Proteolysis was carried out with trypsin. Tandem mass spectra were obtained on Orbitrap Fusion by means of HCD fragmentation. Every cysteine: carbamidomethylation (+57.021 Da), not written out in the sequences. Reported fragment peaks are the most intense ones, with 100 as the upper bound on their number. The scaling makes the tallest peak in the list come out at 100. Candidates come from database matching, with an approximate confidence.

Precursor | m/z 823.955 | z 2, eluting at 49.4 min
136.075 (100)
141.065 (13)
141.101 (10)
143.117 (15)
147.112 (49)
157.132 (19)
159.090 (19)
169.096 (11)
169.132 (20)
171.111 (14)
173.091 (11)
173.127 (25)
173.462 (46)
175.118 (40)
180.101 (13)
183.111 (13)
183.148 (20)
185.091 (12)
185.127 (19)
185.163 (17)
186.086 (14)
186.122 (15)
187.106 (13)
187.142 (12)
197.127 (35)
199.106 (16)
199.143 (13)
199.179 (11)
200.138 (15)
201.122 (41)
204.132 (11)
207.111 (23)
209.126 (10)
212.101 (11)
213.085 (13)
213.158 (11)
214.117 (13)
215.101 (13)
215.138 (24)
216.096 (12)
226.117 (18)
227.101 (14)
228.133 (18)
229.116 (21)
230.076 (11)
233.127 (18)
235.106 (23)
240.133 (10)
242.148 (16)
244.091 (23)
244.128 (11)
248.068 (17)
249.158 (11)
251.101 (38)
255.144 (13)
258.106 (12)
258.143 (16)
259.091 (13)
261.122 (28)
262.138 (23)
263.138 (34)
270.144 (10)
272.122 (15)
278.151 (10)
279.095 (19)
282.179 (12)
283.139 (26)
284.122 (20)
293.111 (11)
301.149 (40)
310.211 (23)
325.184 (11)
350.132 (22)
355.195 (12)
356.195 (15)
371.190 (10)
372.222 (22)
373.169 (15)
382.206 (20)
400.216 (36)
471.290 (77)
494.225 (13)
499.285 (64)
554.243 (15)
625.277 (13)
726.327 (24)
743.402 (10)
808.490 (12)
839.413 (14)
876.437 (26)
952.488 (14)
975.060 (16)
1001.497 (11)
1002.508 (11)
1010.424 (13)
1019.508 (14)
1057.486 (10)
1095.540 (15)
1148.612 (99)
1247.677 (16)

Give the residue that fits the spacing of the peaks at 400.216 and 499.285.
The step is 99.069; valine (V) has residue mass 99.068 and matches it.

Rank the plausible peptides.
KGDVVPVIITAYEDK
Reliability: very strong, 99%
Competing matches: -

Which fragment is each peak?
m/z 147.112: y1+
m/z 262.138: y2+
m/z 554.243: y4+
m/z 625.277: y5+
m/z 726.327: y6+
m/z 839.413: y7+
m/z 952.488: y8+
m/z 1148.612: y10+
m/z 1247.677: y11+
m/z 186.122: b2+
m/z 301.149: b3+
m/z 400.216: b4+
m/z 499.285: b5+
m/z 808.490: b8+
m/z 244.128: y2-H2O+
m/z 373.169: y3-H2O+
m/z 169.096: b2-NH3+
m/z 283.139: b3-H2O+
m/z 284.122: b3-NH3+
m/z 382.206: b4-H2O+
m/z 372.222: a4+
m/z 471.290: a5+
m/z 272.122: int GDV
m/z 310.211: int PVI
m/z 371.190: int GDVV
m/z 136.075: imm(Y)